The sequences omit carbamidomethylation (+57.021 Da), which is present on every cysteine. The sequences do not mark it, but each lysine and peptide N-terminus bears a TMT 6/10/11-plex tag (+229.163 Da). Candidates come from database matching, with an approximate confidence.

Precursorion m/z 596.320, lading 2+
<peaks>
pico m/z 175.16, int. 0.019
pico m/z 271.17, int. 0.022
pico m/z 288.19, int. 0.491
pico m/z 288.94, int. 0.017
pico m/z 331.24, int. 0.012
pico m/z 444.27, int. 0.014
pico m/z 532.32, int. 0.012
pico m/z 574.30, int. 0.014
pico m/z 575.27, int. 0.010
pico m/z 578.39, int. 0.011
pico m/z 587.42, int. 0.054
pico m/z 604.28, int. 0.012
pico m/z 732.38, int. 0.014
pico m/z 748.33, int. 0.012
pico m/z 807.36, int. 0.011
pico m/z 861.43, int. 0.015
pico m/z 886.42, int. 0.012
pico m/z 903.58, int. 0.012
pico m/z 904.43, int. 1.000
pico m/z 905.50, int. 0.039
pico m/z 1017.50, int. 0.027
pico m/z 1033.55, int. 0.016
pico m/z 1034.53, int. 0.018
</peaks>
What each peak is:
175.16 → y1
288.19 → y2
331.24 → b1
444.27 → b2
604.28 → b3
732.38 → b5
904.43 → b7
1017.50 → b8
271.17 → y2-17
886.42 → b7-18
587.42 → p-18^2
905.50 → b7 M+1
Top candidate: TLCGAGDIR
P(correct): 99%
PTMs: only the fixed ones; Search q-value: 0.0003; Cleavage: one end was not made by the enzyme

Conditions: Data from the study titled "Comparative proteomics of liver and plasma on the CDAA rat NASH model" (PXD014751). Organism(s): Rattus norvegicus. Rats were fed a choline-deficient L-amino acid-defined (CDAA) diet with cholesterol to induce NASH or a choline-supplemented (CSAA) control diet, and liver and plasma were profiled by TMT proteomics at 12 weeks to find fibrosis-predictive plasma biomarkers. Healthy and diseased animals were distributed equally across TMT plexes, and the results were integrated with liver RNA-Seq and histology. Peptides were generated by digestion with trypsin. Fragmentation by CID; spectra measured on Orbitrap Fusion Lumos. The fragment scans are low resolution (about ±0.5 m/z).